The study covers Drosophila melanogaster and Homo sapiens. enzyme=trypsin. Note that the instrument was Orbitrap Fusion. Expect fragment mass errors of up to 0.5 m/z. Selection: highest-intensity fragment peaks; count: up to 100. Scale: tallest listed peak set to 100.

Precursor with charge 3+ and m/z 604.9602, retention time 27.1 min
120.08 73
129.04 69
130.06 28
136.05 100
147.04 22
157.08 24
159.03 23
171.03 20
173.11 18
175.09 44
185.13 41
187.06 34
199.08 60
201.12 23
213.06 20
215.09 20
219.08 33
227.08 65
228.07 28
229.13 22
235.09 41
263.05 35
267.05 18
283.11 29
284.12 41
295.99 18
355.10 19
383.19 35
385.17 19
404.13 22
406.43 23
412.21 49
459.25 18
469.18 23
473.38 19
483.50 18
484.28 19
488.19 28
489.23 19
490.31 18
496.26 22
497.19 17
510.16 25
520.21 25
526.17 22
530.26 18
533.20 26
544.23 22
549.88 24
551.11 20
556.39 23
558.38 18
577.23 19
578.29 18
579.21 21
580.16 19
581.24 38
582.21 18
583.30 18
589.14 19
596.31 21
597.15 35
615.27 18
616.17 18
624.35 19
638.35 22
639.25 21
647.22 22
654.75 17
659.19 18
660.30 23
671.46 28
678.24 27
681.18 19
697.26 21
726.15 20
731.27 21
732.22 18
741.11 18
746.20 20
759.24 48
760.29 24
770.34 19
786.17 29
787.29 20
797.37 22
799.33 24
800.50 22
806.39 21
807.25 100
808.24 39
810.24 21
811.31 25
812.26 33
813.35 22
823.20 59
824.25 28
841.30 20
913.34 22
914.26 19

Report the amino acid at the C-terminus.
Arginine, R.

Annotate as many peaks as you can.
{"y1 +R": 175.09, "y3 +FM(+15.99)": 469.18, "y4 +G": 526.17, "y5 +A": 597.15, "y6 +E": 726.15, "y7 +P": 823.20, "y7^2": 412.21, "b2 +VY": 263.05, "b6": 647.22, "b10^2": 544.23, "a2": 235.09, "b7 or b14^2": 746.20, "immonium F": 120.08, "immonium Y": 136.05, "y7 M+1": 824.25}

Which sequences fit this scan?
1. VYTPGEVLMPEAGFM(+15.99)R, 98%

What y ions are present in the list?
y1, y3, y4, y5, y6 and y7.

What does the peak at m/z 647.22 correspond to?
m/z 647.22 is due to b6, that is, the first 6 residues (VYTPGE), charge 1+.

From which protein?
Exosome complex component RRP4 (Rrp4-RA, M9THE4, Drosophila melanogaster), residues 50 to 65 (other genes whose proteins hold it: 1).